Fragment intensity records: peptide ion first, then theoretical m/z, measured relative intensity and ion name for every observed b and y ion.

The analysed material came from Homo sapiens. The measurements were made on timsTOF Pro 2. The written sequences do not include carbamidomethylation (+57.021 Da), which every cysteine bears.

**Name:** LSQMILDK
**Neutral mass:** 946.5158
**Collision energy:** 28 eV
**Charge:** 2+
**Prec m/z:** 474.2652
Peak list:
	262.140 (999) <y2+>
	329.182 (292) <b3+>
	375.224 (557) <y3+>
	460.222 (306) <b4+>
	488.308 (374) <y4+>
	573.307 (313) <b5+>
	619.348 (523) <y5+>
	747.407 (387) <y6+>
	834.439 (646) <y7+>

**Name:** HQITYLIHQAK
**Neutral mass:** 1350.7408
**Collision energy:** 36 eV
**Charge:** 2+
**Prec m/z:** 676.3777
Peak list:
	266.125 (606) <b2+>
	346.208 (333) <y3+>
	379.209 (488) <b3+>
	480.257 (274) <b4+>
	483.267 (999) <y4+>
	596.352 (725) <y5+>
	643.320 (416) <b5+>
	709.436 (297) <y6+>
	756.404 (404) <b6+>
	869.488 (428) <b7+>
	872.499 (321) <y7+>
	973.547 (452) <y8+>
	1086.631 (285) <y9+>
	1214.689 (250) <y10+>

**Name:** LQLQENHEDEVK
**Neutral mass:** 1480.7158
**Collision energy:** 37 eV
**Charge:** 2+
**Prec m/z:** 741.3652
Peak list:
	242.150 (999) <b2+>
	246.181 (730) <y2+>
	355.234 (629) <b3+>
	375.224 (517) <y3+>
	490.251 (685) <y4+>
	619.293 (359) <y5+>
	756.352 (258) <y6+>
	870.395 (247) <y7+>
	992.480 (393) <b8+>
	999.438 (112) <y8+>
	1127.496 (404) <y9+>
	1240.580 (281) <y10+>

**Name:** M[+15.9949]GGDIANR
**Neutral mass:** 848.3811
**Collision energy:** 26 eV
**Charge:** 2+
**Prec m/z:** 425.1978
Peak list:
	262.086 (209) <b3+>
	289.162 (154) <y2+>
	360.199 (820) <y3+>
	377.113 (328) <b4+>
	473.283 (686) <y4+>
	588.310 (467) <y5+>
	645.331 (765) <y6+>
	702.353 (999) <y7+>

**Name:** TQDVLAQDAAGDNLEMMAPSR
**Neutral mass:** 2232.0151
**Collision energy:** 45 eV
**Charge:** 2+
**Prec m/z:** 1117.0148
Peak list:
	345.140 (707) <b3+>
	359.204 (999) <y3+>
	430.241 (763) <y4+>
	444.209 (603) <b4+>
	557.293 (245) <b5+>
	561.281 (207) <y5+>
	628.330 (528) <b6+>
	692.322 (104) <y6+>
	756.389 (424) <b7+>
	821.364 (113) <y7+>
	871.416 (434) <b8+>
	942.453 (104) <b9+>
	1013.490 (236) <b10+>
	1048.491 (94) <y9+>
	1070.511 (217) <b11+>
	1220.540 (368) <y11+>
	1291.577 (113) <y12+>

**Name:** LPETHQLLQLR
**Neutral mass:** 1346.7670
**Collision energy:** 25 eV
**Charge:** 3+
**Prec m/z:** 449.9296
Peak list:
	416.262 (691) <y3+>
	454.277 (703) <y7++>
	504.801 (542) <y8++>
	529.346 (493) <y4+>
	530.793 (999) <b9++>
	617.849 (579) <y10++>
	642.430 (679) <y5+>
	819.436 (123) <b7+>
	907.547 (493) <y7+>
	1008.595 (321) <y8+>

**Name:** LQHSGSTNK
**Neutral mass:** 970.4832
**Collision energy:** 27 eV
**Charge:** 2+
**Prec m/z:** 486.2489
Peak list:
	242.150 (253) <b2+>
	261.156 (156) <y2+>
	362.203 (698) <y3+>
	379.209 (614) <b3+>
	466.241 (373) <b4+>
	506.257 (650) <y5+>
	523.262 (662) <b5+>
	593.289 (999) <y6+>
	610.294 (433) <b6+>
	711.342 (470) <b7+>
	730.348 (939) <y7+>
	825.385 (457) <b8+>
	858.406 (361) <y8+>

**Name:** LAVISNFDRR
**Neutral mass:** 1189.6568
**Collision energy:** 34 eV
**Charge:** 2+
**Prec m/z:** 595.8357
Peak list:
	284.197 (671) <b3+>
	397.281 (712) <b4+>
	707.358 (329) <y5+>
	794.390 (999) <y6+>
	907.474 (287) <y7+>
	1077.580 (287) <y9+>

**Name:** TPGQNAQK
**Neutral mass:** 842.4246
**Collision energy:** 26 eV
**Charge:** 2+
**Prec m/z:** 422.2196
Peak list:
	346.208 (571) <y3+>
	460.251 (816) <y4+>
	498.231 (673) <b5+>
	569.268 (673) <b6+>
	588.310 (224) <y5+>
	645.331 (999) <y6+>
	742.384 (224) <y7+>

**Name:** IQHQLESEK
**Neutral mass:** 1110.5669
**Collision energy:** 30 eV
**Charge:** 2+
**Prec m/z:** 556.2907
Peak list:
	363.187 (589) <y3+>
	379.209 (589) <b3+>
	605.314 (948) <y5+>
	733.373 (666) <y6+>
	836.426 (743) <b7+>
	870.432 (999) <y7+>